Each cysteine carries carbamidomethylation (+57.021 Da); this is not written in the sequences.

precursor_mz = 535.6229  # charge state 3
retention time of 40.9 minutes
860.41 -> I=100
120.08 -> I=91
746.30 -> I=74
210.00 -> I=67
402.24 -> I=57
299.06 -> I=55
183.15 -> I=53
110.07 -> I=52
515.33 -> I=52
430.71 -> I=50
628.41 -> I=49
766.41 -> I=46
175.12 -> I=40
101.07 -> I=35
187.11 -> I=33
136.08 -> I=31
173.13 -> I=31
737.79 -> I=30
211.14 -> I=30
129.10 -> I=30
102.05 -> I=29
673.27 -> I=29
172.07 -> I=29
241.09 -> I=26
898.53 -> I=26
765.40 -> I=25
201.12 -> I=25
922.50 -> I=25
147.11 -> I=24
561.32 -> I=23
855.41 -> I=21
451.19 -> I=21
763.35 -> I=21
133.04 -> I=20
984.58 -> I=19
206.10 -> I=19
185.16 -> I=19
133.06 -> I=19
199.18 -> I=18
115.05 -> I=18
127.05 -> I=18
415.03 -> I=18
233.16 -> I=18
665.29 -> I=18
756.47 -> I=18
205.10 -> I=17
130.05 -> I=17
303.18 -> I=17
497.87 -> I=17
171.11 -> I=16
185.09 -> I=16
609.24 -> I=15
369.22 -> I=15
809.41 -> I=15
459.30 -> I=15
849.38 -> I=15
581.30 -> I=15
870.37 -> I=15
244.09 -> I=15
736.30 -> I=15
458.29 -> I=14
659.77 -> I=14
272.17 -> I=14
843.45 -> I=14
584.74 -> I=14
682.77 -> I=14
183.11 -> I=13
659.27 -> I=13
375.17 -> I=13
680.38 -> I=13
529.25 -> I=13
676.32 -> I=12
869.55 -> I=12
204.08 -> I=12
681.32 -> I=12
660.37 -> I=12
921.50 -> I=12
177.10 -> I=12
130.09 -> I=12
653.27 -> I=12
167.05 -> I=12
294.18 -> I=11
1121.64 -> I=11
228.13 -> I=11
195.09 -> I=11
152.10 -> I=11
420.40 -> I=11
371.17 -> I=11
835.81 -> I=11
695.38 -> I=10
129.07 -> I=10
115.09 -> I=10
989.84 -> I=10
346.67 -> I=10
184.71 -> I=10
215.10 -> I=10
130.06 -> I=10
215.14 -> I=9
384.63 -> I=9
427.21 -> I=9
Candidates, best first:
1. GGGNPTHDIQLLVQR, high, 99%
Modified residues: none | Elemental formula: C68H113N23O22 | Calculated monoisotopic mass: 1603.8431 Da | Mass error: +2.4 ppm | Explained intensity: 23% | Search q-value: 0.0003 | Order not shown by the fragments: P5-T6
Marked peaks: 101.07 imm(Q); 110.07 imm(H); 115.05 b_2; 172.07 b_3; 175.12 y_1; 303.18 y_2; 402.24 y_3; 451.19 internal-PTHD; 515.33 y_4; 561.32 y_9++; 628.41 y_5; 660.37 y_11++; 736.30 b_8; 756.47 y_6; 765.40 y_14-H2O++; 849.38 b_9; 869.55 y_7; 984.58 y_8; 1121.64 y_9

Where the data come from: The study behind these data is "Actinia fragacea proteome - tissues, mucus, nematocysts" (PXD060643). Sample: Actinia fragacea. Proteolytic enzyme: trypsin. Acquired on Q Exactive HF.